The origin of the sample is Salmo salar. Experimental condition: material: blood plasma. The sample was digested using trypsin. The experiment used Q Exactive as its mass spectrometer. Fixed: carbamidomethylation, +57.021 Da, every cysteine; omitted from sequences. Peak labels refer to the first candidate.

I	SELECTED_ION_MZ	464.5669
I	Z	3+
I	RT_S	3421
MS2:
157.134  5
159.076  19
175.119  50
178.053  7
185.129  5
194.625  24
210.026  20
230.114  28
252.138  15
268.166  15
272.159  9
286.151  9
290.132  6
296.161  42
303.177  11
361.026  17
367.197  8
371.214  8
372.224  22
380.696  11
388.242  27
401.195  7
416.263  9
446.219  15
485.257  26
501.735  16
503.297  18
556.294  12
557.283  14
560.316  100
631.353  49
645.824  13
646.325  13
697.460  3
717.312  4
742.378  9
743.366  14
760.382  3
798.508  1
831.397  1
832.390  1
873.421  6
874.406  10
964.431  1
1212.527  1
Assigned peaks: 175.119 (y1 +R), 388.242 (y3 +GR), 194.625 (y3++), 252.138 (y4++ +N(+0.98)), 760.382 (y6 +WA), 380.696 (y6++), 446.219 (y7++ +M), 645.824 (y11++), 159.076 (b2 +TG), 272.159 (b3 +L), 371.214 (y3-NH3), 485.257 (y4-H2O), 557.283 (y5-NH3), 743.366 (y6-NH3), 874.406 (y7-NH3), 501.735 (y8-NH3++), 646.325 (y11++ M+1)
Match: TGLTQMWAN(+0.98)GRR
Match probability: 0.99
Calculated monoisotopic mass: 1390.6776 Da | Bond coverage: 8 of 11 | Protein: Pentraxin family member (CRP, B5X672) | Observed mass: 1390.679 Da | Residues the ladder does not order: T4-Q5, W7-A8, G10-R11